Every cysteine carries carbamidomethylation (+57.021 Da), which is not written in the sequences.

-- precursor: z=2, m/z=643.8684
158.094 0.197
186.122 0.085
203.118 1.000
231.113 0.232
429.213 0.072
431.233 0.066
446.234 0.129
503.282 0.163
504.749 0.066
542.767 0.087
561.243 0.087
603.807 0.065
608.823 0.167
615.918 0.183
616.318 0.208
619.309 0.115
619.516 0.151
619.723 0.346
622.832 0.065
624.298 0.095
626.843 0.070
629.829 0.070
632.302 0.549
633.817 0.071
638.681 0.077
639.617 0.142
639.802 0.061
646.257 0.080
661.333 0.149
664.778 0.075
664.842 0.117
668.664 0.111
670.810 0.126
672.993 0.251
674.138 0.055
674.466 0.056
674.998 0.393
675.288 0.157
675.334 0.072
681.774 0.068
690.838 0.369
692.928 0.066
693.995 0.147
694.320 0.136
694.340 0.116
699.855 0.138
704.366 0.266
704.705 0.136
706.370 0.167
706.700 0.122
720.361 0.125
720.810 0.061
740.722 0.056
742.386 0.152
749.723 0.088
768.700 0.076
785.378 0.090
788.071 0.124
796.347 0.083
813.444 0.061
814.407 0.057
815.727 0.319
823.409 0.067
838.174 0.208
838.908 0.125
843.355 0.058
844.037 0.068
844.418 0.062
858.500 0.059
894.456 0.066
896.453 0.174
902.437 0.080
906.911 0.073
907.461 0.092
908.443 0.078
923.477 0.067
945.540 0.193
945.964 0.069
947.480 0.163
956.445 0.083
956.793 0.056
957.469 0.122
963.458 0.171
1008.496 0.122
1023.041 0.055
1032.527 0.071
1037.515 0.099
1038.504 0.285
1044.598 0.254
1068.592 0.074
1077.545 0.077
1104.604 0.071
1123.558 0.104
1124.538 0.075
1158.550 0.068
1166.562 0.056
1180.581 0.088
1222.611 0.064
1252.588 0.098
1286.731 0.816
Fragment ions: 858.500 (y8) | 945.540 (y9 +S) | 1044.598 (y10 +V) | 158.094 (y1-NH3) | 1286.731 (parent)
Proposed sequence: IEVSEIIVATGR
How sure: highly likely, 90%
Modified residues: none; Theoretical neutral mass: 1285.7242 Da; Error: -1.5 ppm; Explained intensity: 11%; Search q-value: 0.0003; Stretches of unproven order: I1-E2, E5-R12

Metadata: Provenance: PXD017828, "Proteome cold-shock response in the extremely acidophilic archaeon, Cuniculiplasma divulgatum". Material from Cuniculiplasma divulgatum was analysed. The study asks how the acidophilic archaeon Cuniculiplasma divulgatum responds to a short cold shock. Triplicate exponential cultures grown at 37 °C were split; one half was placed at 0 °C for 3 h while the other half stayed at 37 °C, and intracellular proteomes were compared by label-free quantification. Experimental condition: strain: S5 (JCM 30642T); material: cells; medium: modified DSMZ medium 88. Proteins were subjected to digestion with trypsin.